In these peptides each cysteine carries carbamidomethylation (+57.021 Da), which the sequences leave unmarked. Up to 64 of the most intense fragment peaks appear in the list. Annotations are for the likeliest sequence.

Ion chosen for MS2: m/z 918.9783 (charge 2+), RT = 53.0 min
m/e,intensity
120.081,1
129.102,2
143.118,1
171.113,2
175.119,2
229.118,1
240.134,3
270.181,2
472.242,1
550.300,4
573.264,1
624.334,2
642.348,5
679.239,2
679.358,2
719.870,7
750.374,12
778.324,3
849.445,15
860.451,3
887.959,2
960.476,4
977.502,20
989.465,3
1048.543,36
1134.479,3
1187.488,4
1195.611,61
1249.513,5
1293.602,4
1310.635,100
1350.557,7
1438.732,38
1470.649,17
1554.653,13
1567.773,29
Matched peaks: 1310.635: y11 | 1195.611: y10 | 1438.732: y12 | 1048.543: y9 | 1567.773: y13 | 977.502: y8 | 849.445: y7 | 750.374: y6 | 719.870: y12++ | 642.348: b6 | 1293.602: y11-NH3 | 550.300: y4 | 960.476: y8-NH3 | 860.451: b8 | 175.119: y1 | 270.181: b3 | 171.113: b2 | 624.334: b6-H2O | 229.118: VE internal | 143.118: a2 | 472.242: VEKD internal | 120.081: imm. F
Putative peptide: GLVEKDFAQVAEFLDR
Confidence: high, 99%
Molecular formula: C83H129N21O26
Monoisotopic mass: 1835.9418 Da
Precursor mass error: +0.2 ppm
Share of listed intensity explained: 84%
Backbone bonds with an ion: 11 of 15
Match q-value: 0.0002
Residues the ladder does not order: G1-L2, A11-E12, F13-D15

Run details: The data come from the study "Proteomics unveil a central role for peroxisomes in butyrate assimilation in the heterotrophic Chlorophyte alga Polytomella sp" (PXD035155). The sample material stems from Polytomella sp. SAG 198.80. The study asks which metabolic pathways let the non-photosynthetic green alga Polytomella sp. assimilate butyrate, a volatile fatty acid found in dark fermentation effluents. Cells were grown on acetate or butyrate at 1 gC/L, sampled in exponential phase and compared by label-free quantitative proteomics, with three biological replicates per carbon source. Sample details: strain: SAG 198.80; material: cells; medium: HAP medium with acetate (1 gC/L); time: exponential growth phase. The proteins were cleaved with trypsin. Which instrument? Q Exactive HF.